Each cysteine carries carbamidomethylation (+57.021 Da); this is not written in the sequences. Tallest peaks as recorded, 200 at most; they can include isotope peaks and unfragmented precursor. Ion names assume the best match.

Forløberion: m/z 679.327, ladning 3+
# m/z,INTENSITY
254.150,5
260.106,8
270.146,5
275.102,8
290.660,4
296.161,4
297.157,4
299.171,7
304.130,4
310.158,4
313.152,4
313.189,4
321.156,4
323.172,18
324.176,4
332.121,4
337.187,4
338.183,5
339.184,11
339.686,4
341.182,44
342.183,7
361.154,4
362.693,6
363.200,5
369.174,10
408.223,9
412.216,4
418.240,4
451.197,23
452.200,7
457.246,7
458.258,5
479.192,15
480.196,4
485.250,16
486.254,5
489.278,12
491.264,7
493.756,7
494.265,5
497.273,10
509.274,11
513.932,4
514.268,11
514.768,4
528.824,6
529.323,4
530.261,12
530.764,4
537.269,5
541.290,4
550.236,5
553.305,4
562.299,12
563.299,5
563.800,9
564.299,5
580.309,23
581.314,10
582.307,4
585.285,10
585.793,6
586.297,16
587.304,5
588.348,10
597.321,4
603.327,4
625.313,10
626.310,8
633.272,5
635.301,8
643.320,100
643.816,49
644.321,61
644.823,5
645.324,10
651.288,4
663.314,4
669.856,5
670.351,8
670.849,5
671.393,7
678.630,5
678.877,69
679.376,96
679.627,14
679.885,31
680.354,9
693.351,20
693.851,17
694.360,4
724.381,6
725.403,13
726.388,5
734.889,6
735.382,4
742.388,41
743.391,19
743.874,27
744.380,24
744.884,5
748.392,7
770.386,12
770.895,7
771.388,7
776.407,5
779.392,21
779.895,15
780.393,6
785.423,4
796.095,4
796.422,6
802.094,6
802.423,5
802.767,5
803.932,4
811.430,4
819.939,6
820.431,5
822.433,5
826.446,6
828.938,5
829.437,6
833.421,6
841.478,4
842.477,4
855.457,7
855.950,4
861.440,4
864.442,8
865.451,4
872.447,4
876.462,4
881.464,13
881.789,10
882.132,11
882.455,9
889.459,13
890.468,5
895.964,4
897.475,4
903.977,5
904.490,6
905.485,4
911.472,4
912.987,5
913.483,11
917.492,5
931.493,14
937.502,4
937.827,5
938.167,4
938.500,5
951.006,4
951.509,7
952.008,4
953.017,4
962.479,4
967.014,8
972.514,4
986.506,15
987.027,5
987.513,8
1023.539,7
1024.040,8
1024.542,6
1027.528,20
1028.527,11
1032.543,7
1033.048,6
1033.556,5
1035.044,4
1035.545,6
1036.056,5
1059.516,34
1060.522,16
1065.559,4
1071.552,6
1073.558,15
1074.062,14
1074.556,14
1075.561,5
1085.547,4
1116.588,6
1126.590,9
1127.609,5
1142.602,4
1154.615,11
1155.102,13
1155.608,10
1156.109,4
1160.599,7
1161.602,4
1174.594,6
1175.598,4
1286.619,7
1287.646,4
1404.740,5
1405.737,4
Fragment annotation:
418.240  y4
489.278  y5
588.348  y6
725.403  y7
826.446  y8
913.483  y9
457.246  y9++
1027.528  y10
514.268  y10++
1126.590  y11
563.800  y11++
1286.619  y12
693.351  y13++
743.874  y14++
779.392  y15++
275.102  b2
332.121  b3
479.192  b4
635.301  y12-NH3++
770.386  y15-H2O++
633.272  b6-H2O
304.130  a3
451.197  a4
338.183  internal THV
361.154  internal TVC
452.200  a4 13C
480.196  b4 13C
514.768  y10++ 13C
564.299  y11++ 13C
693.851  y13++ 13C
744.380  y14++ 13C
744.884  y14++ 13C2
779.895  y15++ 13C
780.393  y15++ 13C2
1028.527  y10 13C
Rank 1: [Gln->pyro-Glu]-QYGFATVCVNSTHVATAAR
Estimated confidence: 99%
Elemental formula: C88H134N26O28S
Calculated monoisotopic mass: 2034.9582 Da
Bond coverage: 14 of 18
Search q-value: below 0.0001
Taxon: Myxococcus xanthus
Measured neutral mass: 2034.959 Da
Order taken from the database: Q1-Y2, T16-R19

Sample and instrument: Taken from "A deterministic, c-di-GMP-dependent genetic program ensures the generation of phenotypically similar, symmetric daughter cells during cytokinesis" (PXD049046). The specimen is from Myxococcus xanthus. The sample: material: cells; treatment: biotin 100 µM and cephalexin 35 µg/ml; time: 4 h; medium: 1% CTT liquid medium; extract: streptavidin enrichment of biotinylated proteins, on-bead tryptic digest. Peptides were produced with trypsin as the protease. The peptide ions were fragmented by HCD; the mass spectrometer was Orbitrap Exploris 480.